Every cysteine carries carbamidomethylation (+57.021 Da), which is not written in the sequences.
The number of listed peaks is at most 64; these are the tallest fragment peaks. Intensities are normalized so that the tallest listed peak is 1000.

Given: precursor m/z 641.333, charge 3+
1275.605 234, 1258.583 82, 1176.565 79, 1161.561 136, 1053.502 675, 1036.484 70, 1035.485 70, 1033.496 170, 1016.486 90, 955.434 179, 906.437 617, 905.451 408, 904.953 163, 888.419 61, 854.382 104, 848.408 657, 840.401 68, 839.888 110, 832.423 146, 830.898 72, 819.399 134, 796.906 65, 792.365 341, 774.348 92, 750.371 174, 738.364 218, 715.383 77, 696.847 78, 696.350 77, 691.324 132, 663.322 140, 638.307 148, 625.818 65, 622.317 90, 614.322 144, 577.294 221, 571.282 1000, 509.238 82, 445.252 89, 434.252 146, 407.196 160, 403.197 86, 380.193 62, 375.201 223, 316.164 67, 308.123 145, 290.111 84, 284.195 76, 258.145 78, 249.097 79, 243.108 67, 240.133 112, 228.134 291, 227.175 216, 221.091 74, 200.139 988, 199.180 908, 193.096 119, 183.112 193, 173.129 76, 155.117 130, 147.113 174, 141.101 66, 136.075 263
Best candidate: LLGYSINQQIENDRMK
Chance of being right: 99%
Competing matches: nothing close
Formula: C82H136N24O27S
Theoretical neutral mass: 1920.9727 Da
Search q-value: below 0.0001
From protein: Global transcriptional regulator CodY (codY, A0ABM5LW92)
Organism: Bacillus atrophaeus
Precursor neutral mass: 1920.977 Da
Residues whose order the peaks leave open: S5-I6, N12-D13, R14-M15
Matched peaks:
- 136.075: Imm-Y
- 147.113: y1+
- 199.180: a2+
- 227.175: b2+
- 284.195: b3+
- 290.111: int GYS-H2O
- 308.123: int GYS
- 434.252: y3+
- 638.307: y10++
- 663.322: y5+
- 738.364: y12++
- 774.348: y6-H2O+
- 792.365: y6+
- 839.888: y14-NH3++
- 848.408: y14++
- 888.419: y7-NH3+
- 904.953: y15++
- 905.451: y7+
- 1016.486: y8-NH3+
- 1033.496: y8+
- 1161.561: y9+
- 1258.583: y10-NH3+
- 1275.605: y10+

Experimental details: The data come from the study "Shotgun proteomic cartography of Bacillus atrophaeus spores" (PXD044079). Source organism: Bacillus atrophaeus ATCC 9372. Experimental condition: strain: ATCC 9372; material: spores; extract: SDS-PAGE single band, trypsin digest. The digesting enzyme was trypsin. The data come from Q Exactive HF.